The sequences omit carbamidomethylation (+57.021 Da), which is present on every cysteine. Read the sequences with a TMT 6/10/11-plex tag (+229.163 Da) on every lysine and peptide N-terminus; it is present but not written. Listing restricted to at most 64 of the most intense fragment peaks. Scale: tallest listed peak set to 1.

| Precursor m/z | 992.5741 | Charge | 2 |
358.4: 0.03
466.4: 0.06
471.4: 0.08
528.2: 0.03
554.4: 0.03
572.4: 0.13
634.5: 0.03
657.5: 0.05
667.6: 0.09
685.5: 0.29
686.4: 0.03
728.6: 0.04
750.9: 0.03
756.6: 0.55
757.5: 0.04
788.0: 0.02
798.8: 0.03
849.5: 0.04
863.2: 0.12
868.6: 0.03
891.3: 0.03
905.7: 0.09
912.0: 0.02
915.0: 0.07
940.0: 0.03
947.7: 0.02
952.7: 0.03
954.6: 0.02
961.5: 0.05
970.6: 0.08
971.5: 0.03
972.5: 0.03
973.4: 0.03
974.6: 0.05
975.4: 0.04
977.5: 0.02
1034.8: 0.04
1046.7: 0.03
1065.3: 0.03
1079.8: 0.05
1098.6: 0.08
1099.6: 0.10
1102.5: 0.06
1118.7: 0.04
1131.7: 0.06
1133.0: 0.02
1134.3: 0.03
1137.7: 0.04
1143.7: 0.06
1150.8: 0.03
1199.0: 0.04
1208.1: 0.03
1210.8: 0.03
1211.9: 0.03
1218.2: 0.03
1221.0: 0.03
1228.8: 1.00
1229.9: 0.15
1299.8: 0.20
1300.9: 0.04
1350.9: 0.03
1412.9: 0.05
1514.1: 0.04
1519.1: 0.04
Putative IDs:
1. AGLTLAPPEGTLPAPPPR | confident
Modifications: only the fixed ones; Theoretical neutral mass: 1983.1356 Da; Backbone bonds with an ion: 10 of 17; Protein: V-type proton ATPase subunit a (Tcirg1, Q91W06); Residues: 75-92; Organism: Mus musculus; Observed mass: 1983.134 Da
Ions assigned:
358.4	b2
466.4	y4
471.4	b3
554.4	b4-H2O
572.4	b4
634.5	y6
657.5	a5
667.6	b5-H2O
685.5	b5
686.4	b5 iso1
728.6	a6
756.6	b6
905.7	y9
1034.8	y10
1079.8	b9
1118.7	b10-H2O
1131.7	y11
1210.8	y12-H2O
1211.9	y12-H2O iso1
1228.8	y12
1229.9	y12 iso1
1299.8	y13
1300.9	y13 iso1
1350.9	b12
1412.9	y14
1514.1	y15
1519.1	b14

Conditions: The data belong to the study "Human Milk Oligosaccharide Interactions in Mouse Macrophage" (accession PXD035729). In terms of species, the sample is from Mus musculus. Sample details: strain: RAW 264.7; material: macrophage cells; extract: streptavidin enrichment of probe-crosslinked proteins. Enzyme used for proteolysis: trypsin. MS2 fragmentation method: CID. Fragment tolerance: 0.5 m/z.